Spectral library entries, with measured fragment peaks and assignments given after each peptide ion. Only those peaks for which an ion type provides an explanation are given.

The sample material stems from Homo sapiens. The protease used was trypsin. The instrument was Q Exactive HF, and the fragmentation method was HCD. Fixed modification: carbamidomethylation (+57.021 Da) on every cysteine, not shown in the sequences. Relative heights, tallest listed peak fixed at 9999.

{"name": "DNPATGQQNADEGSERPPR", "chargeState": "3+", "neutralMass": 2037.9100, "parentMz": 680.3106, "mz": [141.102, 169.098, 175.119, 213.050, 230.078, 270.146, 272.171, 327.130, 369.227, 381.141, 398.167, 464.238, 603.954, 614.292, 669.316, 669.802, 678.318, 733.839, 742.346, 770.859, 812.869, 821.383, 856.902, 896.425, 896.915, 905.428, 927.470], "y": [1376, 1451, 1471, 664, 2347, 1075, 960, 1080, 1061, 685, 712, 1976, 6141, 1797, 825, 957, 1963, 912, 1467, 8033, 1062, 9999, 4116, 791, 1050, 5580, 1135], "annotation": ["int(PA-CO)", "int(PA)", "y1+", "b2-NH3+", "b2+", "int(PAT)", "y2+", "b3+", "y3+", "b4-NH3+", "b4+", "y8++", "y17+++", "y11++", "y12-H2O++", "y12-NH3++", "y12++", "y13-NH3++", "y13++", "y14++", "y15-NH3++", "y15++", "y16++", "y17-H2O++", "y17-NH3++", "y17++", "y8+"]}
Conf.: 99%

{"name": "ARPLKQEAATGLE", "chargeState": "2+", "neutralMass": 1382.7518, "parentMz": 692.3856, "mz": [101.071, 148.061, 211.120, 228.147, 261.146, 419.213, 438.284, 524.799, 553.312, 562.317, 566.380, 609.853, 618.862, 683.883, 823.484, 894.521, 965.553, 1123.633], "y": [5404, 6703, 7331, 9208, 4936, 3628, 4308, 4311, 3729, 6273, 4084, 3468, 5226, 4052, 4096, 5581, 9999, 5331], "annotation": ["imm. Q", "y1+", "b2-NH3+", "b2+", "y2+", "y4+", "b4+", "b10-H2O++", "b11-H2O++", "b11++", "b5+", "b12-H2O++", "b12++", "p-NH3++", "b7+", "b8+", "b9+", "b11+"]}
Conf.: 99%